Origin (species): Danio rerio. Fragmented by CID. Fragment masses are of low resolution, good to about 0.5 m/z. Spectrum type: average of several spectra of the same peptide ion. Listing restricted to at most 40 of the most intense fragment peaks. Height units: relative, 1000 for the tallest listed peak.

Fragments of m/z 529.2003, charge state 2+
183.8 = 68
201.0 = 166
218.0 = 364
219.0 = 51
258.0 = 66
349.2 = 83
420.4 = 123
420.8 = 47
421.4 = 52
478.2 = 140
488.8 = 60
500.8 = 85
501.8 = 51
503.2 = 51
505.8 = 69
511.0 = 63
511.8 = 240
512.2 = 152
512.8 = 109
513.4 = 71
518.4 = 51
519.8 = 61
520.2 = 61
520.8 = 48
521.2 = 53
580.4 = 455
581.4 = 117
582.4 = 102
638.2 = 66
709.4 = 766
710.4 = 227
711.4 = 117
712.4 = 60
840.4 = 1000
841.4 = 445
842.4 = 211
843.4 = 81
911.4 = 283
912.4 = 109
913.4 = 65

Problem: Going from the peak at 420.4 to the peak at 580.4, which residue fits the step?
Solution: The spacing comes out at 160.0. That corresponds to cysteine (C) with carbamidomethylation, residue mass 160.0.

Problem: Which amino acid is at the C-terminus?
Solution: Lysine, symbol K.

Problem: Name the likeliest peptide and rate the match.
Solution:
#1 GC(cam)MEC(cam)C(cam)LK (99%)

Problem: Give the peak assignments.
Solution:
mz,ion
218.0,b2
349.2,b3
420.4,y3
420.8,y6++
478.2,b4
500.8,y7++
520.2,parent-H2O++
580.4,y4
581.4,y4 iso1
638.2,b5
709.4,y5
710.4,y5 iso1
840.4,y6
841.4,y6 iso1
911.4,b7
912.4,b7 iso1